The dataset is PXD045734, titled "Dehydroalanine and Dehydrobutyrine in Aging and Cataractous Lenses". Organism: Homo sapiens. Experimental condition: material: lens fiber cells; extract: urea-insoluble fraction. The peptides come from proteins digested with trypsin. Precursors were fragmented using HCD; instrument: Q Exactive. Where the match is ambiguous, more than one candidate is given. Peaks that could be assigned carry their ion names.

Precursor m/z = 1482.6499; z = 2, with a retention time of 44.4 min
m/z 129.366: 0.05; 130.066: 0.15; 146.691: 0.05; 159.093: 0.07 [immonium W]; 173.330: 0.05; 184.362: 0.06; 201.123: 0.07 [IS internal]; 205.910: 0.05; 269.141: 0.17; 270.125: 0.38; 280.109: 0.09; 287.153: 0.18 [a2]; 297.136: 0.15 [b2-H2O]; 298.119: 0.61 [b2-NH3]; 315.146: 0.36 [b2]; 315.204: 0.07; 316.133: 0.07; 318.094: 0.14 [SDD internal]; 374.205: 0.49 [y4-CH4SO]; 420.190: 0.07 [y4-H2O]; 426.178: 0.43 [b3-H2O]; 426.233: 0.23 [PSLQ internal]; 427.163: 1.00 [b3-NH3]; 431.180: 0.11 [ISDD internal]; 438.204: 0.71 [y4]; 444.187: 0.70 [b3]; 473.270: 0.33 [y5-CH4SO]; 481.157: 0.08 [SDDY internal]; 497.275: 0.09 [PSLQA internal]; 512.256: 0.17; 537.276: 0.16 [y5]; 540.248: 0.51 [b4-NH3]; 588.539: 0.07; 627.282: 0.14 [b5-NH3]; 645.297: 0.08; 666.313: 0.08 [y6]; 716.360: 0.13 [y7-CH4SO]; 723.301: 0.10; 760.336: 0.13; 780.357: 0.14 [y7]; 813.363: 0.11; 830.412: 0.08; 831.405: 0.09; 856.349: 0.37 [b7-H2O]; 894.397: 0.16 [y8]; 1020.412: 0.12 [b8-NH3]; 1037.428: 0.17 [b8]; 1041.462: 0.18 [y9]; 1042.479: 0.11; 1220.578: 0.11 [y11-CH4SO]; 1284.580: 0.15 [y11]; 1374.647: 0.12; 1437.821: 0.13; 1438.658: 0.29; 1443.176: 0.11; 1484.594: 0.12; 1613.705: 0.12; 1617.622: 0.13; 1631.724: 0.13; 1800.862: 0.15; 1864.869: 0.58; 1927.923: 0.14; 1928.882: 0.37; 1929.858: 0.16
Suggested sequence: QWEISDDYPSLQAM[+15.9949]GWFNNEVGSM[+15.9949]K [fairly confident]
Molecular formula: C130H186N32O44S2 | Precursor error: +3.7 ppm | Cleavages seen: 10 of 24 | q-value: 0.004 | Taxon: Homo sapiens | Stretches of unproven order: Q1-W2, I4-Y8, P9-M14, G15-W16, G22-K25